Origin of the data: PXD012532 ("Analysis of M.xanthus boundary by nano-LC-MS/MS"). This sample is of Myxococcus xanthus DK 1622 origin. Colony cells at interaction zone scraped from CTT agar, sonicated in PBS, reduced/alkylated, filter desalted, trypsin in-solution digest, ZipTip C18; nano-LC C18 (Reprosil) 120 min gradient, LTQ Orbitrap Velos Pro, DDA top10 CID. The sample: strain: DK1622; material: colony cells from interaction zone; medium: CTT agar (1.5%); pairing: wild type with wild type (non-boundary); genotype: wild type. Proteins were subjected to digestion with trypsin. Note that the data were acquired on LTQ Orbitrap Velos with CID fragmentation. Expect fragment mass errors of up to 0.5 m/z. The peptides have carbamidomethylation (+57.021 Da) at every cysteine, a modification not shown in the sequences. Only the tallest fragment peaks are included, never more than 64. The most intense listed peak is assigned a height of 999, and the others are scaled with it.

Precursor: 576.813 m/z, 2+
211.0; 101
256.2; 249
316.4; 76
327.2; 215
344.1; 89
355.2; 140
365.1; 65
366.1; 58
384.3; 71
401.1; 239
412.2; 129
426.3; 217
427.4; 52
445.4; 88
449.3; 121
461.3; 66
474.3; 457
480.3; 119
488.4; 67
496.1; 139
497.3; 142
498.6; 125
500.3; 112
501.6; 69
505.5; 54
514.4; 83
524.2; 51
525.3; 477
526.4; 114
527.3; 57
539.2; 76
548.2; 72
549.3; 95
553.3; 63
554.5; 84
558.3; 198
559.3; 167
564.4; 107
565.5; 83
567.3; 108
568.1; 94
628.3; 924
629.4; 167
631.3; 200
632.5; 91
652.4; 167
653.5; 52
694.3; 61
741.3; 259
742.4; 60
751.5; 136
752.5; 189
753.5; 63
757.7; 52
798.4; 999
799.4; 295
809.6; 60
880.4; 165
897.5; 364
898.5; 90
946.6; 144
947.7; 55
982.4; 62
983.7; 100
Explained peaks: {"256.2": "b3", "327.2": "a4 or y3-NH3", "344.1": "y3", "355.2": "b4", "384.3": "a5", "401.1": "y4", "412.2": "b5", "449.3": "y10++", "497.3": "a6 or y5-NH3", "514.4": "y5", "525.3": "b6", "526.4": "b6 iso1", "553.3": "y6-H2O", "564.4": "b7-H2O", "628.3": "y7", "629.4": "y7 iso1", "741.3": "y8", "742.4": "y8 iso1", "752.5": "b9", "753.5": "b9 iso1", "798.4": "y9", "799.4": "y9 iso1", "809.6": "b10", "897.5": "y10", "898.5": "y10 iso1", "946.6": "b11", "947.7": "b11 iso1"}
Sequences that fit:
1. VGVVGLGGLGHMG (confidence 99%)
Modifications: none
Calculated mass: 1151.6121 Da
Intensity explained: 59%
Bonds covered: 8 of 12
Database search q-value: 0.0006
Organism: Myxococcus xanthus